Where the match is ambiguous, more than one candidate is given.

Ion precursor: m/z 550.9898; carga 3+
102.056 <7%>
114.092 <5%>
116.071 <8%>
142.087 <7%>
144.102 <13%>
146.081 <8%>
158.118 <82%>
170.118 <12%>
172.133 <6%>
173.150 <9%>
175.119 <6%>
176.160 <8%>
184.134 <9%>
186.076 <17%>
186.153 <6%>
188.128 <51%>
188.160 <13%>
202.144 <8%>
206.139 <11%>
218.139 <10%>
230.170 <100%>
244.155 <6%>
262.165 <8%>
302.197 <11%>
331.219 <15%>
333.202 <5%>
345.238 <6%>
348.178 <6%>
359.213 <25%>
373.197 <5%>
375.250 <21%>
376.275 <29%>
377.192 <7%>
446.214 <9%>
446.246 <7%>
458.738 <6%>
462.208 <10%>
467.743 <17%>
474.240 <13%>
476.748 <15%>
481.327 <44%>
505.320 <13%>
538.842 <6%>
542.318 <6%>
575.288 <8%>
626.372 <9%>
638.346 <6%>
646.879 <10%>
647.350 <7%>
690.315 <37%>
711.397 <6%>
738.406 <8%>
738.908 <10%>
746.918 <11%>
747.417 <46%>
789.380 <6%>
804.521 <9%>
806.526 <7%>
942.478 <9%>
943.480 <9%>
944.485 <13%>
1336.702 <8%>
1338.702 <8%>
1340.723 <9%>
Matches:
  (+229.16)-ESEDVK(+229.16)EK(+229.16)	99%
PTMs: a TMT 6/10/11-plex tag on the N-terminus, a TMT 6/10/11-plex tag on K6 and a TMT 6/10/11-plex tag on K8
Formula: C63[13C]12H126N13[15N]3O24
Bonds covered: 7 of 7
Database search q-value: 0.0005
Annotated peaks: 376.275 (y1), 505.320 (y2), 481.327 (y4(2+)), 538.842 (y5(2+)), 646.879 (y7(2+)), 359.213 (b1), 446.246 (b2), 575.288 (b3), 690.315 (b4), 789.380 (b5), 638.346 (b7(2+)), 244.155 (y2-H2O(2+)), 331.219 (a1), 102.056 (immonium E), 230.170 (cleaved tag)

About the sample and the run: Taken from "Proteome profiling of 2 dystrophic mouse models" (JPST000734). Sample from Mus musculus. Sample conditions: strain: C57BL/6 background; material: tibialis anterior muscle; health: mixed: healthy and Duchenne muscular dystrophy models; multiplexed genotypes: wild type, mdx, mdx52 (3 mice each); fraction: IEF fraction 45. Protease for the digest: trypsin. The spectra come from Q Exactive, and fragmentation was by HCD.